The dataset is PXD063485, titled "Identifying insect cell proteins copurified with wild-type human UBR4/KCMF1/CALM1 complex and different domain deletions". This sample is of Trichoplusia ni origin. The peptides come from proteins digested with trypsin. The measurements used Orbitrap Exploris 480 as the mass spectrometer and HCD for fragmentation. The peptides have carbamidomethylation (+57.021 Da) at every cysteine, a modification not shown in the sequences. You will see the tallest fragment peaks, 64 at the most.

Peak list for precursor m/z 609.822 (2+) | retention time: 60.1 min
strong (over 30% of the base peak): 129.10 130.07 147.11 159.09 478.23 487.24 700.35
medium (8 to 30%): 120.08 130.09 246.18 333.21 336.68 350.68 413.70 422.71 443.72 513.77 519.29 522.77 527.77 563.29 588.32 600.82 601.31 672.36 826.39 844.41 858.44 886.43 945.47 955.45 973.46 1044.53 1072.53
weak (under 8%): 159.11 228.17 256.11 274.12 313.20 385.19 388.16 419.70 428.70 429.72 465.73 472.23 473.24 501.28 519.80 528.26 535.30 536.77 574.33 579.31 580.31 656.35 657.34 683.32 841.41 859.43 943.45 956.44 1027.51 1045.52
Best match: [Carbamyl]-LRSYHWSVK
Confidence in the match: very likely
Lower-ranked matches: -
Modifications: carbamylation on the N-terminus | Explained intensity: 77% | Protein: Ribosomal protein L37 (LOC113502613, A0A7E5WH61) | Residues: 44-52 | Precursor neutral mass: 1217.629 Da
What each peak is: a1+ (129.10), y1-NH3+ (130.09), y1+ (147.11), imm. W (159.09), y2-H2O+ (228.17), y2+ (246.18), int(WS-H2O) (256.11), int(WS) (274.12), b2+ (313.20), y3+ (333.21), b5++ (350.68), int(SYH) (388.16), b6++ (443.72), b7-H2O++ (478.23), b7++ (487.24), y4-H2O+ (501.28), y4+ (519.29), y8-H2O++ (522.77), b8-H2O++ (527.77), b8-NH3++ (528.26), a4+ (535.30), b8++ (536.77), b4+ (563.29), p-H2O++ (600.82), p-NH3++ (601.31), y5+ (656.35), a5+ (672.36), b5-NH3+ (683.32), b5+ (700.35), a6+ (858.44), b6+ (886.43), a7+ (945.47), b7-H2O+ (955.45), b7-NH3+ (956.44), b7+ (973.46), y8-H2O+ (1044.53), y8-NH3+ (1045.52), b8+ (1072.53)